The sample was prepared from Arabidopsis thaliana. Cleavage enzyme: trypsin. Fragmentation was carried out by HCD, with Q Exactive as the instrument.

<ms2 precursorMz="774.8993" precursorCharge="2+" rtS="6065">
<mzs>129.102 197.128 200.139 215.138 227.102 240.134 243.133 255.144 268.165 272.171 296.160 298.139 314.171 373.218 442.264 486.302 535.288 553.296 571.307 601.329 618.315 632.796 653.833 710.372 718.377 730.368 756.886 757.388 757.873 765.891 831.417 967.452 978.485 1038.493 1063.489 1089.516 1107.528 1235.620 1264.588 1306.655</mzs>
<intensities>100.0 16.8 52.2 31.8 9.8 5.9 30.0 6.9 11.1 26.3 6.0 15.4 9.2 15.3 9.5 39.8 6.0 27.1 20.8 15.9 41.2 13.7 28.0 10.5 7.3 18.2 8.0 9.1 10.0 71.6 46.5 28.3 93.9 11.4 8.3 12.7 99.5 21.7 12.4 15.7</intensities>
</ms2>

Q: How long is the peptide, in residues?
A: Its length is 13 residues.

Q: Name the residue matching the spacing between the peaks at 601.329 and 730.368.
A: The step is 129.039; glutamate (E) has residue mass 129.043 and matches it.

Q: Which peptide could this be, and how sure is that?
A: ELAKEFTEDLTPR
Certainty: 0.99
Runners-up: -

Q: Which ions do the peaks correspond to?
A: y9 = 1107.528, y8 = 978.485, p-18^2 = 765.891, internal AK = 200.139, y7 = 831.417, y10^2 = 618.315, y4 = 486.302, a2 = 215.138, b2 = 243.133, y11^2 = 653.833, b5-18 = 553.296, y2 = 272.171, y10 = 1235.620, b5 = 571.307, y6 = 730.368, y5 = 601.329, y11 = 1306.655, y3 = 373.218, y9-18 = 1089.516, y12^2 = 710.372, b4 = 442.264, b3 = 314.171, b9 = 1063.489, b6 = 718.377, y2-17 = 255.144, b3-18 = 296.160

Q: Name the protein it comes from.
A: DEK domain-containing chromatin-associated protein 3 (DEK3, Q9SUA1), residues 706 to 718; the same sequence is also encoded elsewhere (other genes: 4).

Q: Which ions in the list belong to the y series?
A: y2, y3, y4, y5, y6, y7, y8, y9, y10, y11 and y12.

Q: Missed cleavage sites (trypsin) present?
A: 1 in total, after K4.

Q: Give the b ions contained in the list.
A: b2, b3, b4, b5, b6 and b9.